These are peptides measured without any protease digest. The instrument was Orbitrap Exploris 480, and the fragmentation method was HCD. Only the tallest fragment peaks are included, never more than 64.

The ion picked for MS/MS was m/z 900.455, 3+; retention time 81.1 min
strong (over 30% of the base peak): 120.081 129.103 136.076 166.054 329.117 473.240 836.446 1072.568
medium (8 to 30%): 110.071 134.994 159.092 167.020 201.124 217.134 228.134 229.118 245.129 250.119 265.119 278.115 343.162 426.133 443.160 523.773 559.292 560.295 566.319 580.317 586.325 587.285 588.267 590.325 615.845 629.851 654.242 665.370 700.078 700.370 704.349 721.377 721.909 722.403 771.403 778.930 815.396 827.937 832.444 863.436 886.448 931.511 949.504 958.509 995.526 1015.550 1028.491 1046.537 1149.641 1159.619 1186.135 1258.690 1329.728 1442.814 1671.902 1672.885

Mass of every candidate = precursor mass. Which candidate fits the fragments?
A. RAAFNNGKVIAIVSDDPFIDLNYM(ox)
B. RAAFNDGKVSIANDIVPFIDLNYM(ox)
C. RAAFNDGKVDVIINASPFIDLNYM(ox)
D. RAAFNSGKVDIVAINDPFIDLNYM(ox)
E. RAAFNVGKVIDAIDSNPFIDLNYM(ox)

Answer D: RAAFNSGKVDIVAINDPFIDLNYM(ox).

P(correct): 0.99
Assigned peaks: {"329.117": "y2", "166.054": "y1", "136.076": "Imm-Y", "836.446": "b16^2+", "473.240": "internal DPFI", "120.081": "Imm-F", "1072.568": "b20^2+", "958.509": "b18^2+", "665.370": "b13^2+", "1046.537": "b10", "201.124": "internal DI-CO", "523.773": "b10^2+", "443.160": "y3", "245.129": "internal PF", "700.370": "internal PFIDLN", "229.118": "internal DI", "250.119": "internal NY-CO", "1258.690": "b12", "721.909": "b14^2+", "217.134": "internal PF-CO", "343.162": "internal IND", "629.851": "b12^2+", "265.119": "y2-CH4SO", "931.511": "b9", "1671.902": "b16", "426.133": "y3-NH3", "832.444": "b8", "580.317": "b11^2+", "704.349": "b7", "1159.619": "b11", "228.134": "internal IN", "778.930": "b15^2+", "560.295": "b5", "827.937": "b16-NH3^2+", "1442.814": "b14", "1028.491": "y8", "1329.728": "b13", "278.115": "internal NY", "949.504": "b18-H2O^2+", "1186.135": "b22^2+", "586.325": "internal PFIDL", "654.242": "y5-NH3"}